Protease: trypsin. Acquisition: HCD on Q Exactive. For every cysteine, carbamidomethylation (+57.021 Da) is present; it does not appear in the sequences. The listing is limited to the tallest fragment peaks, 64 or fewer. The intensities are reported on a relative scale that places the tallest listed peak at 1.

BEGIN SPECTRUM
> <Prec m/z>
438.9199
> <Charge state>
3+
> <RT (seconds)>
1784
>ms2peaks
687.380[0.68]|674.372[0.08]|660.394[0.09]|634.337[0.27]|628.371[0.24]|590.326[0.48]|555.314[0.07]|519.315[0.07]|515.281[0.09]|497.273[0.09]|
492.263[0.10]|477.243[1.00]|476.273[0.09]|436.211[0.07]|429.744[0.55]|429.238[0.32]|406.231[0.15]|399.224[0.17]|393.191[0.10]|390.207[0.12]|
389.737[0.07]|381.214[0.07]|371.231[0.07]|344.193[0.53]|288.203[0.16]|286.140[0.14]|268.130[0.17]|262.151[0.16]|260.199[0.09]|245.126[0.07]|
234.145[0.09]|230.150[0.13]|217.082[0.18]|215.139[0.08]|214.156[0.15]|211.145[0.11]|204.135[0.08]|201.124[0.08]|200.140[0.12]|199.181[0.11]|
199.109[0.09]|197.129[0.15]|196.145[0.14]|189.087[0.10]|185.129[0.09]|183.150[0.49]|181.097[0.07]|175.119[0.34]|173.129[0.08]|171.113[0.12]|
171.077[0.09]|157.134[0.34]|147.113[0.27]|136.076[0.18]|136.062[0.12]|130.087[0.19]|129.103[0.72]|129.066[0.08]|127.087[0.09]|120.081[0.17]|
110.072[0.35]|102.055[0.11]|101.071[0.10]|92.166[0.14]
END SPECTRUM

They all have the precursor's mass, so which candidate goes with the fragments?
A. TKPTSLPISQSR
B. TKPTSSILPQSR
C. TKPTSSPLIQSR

Answer: A, TKPTSLPISQSR. For the b and y ions, the match counts are 10 for A, 5 for B and 5 for C.

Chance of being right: 0.99
Peak annotations: 477.243 y_4, 687.380 y_6, 344.193 y_6++, 590.326 y_5, 175.119 y_1, 628.371 b_6, 268.130 int. PTS-H2O, 399.224 int. PTSL, 262.151 y_2, 286.140 int. PTS, 230.150 b_2, 390.207 y_3, 101.071 imm Q, 497.273 b_5-H2O, 515.281 b_5, 245.126 y_2-NH3